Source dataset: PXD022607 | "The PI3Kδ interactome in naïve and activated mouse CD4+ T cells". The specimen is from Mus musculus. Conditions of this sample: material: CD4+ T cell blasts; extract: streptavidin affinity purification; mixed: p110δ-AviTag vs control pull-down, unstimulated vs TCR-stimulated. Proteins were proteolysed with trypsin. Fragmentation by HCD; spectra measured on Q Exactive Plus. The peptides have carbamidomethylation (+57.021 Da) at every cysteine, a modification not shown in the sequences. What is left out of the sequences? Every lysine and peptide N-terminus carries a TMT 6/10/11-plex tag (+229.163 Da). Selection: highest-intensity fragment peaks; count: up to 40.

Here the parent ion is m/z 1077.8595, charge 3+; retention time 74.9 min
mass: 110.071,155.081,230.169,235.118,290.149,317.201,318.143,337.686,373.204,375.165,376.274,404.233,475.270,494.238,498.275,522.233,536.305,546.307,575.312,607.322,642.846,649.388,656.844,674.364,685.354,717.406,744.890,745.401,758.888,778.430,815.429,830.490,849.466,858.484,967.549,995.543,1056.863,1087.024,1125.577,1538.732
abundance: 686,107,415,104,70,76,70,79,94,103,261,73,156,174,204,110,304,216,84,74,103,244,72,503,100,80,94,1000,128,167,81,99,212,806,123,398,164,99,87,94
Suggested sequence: SSAAQAIHPGYGFLSENM[+15.9949]EFAELCK [99%]
PTMs: oxidation on M18; Calculated monoisotopic mass: 3230.5782 Da; Share of listed intensity explained: 88%; Cleavages seen: 19 of 24; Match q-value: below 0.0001; Species: Mus musculus; Order not shown by the fragments: P9-G10, S15-M18, E19-F20
Explained peaks: y1 at 376.274; y2 at 536.305; y3 at 649.388; y4 at 778.430; y5 at 849.466; y7 at 1125.577; b1 at 317.201; b2 at 404.233; b3 at 475.270; b4 at 546.307; b5 at 674.364; b6 at 745.401; b7 at 858.484; b8 at 995.543; b8^2+ at 498.275; b10^2+ at 575.312; b11^2+ at 656.844; b12^2+ at 685.354; b13^2+ at 758.888; b14^2+ at 815.429; y11-64 at 1538.732; a6 at 717.406; a7 at 830.490; a8 at 967.549; int(PG) at 155.081; int(HP) at 235.118; int(PGY) at 318.143; int(PGYG) at 375.165; int(PGYGF) at 522.233; immonium H at 110.071; whole tag at 230.169